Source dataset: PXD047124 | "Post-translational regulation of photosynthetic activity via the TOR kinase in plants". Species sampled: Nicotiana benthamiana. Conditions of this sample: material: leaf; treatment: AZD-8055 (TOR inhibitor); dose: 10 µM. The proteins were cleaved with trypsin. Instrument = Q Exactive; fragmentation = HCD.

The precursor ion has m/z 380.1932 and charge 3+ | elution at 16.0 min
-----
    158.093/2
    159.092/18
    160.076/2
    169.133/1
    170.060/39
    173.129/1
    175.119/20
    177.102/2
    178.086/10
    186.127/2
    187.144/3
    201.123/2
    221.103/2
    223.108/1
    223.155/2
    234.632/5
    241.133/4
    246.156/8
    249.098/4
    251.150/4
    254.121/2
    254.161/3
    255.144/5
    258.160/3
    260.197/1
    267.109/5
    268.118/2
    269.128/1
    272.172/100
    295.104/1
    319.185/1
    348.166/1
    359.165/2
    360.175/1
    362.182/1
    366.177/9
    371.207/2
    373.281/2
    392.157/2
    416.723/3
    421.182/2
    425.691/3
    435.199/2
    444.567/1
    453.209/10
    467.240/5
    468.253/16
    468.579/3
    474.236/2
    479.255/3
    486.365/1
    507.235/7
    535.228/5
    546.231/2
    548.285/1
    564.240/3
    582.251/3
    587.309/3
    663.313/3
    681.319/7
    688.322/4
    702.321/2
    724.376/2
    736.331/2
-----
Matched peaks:
* 175.12 = y_1
* 272.17 = y_2
* 474.24 = y_4
* 587.31 = y_5
* 724.38 = y_6
* 158.09 = y_1-17
* 254.16 = y_2-18
* 255.14 = y_2-17
* 258.16 = a_2
* 173.13 = internal LS-28
* 201.12 = internal LS
* 223.16 = internal HL-28
* 249.10 = internal EH-18
* 251.15 = internal HL
* 267.11 = internal EH
* 348.17 = internal VEH-18
* 366.18 = internal VEH
* 453.21 = internal HLSD
* 159.09 = imm(W)
ID: WVEHLSDPR, high
Modified residues: none | Theoretical neutral mass: 1137.5567 Da | Intensity explained: 52% | Backbone bonds with an ion: 5 of 8 | Measured neutral mass: 1137.558 Da | Stretches of unproven order: W1-E3, S6-D7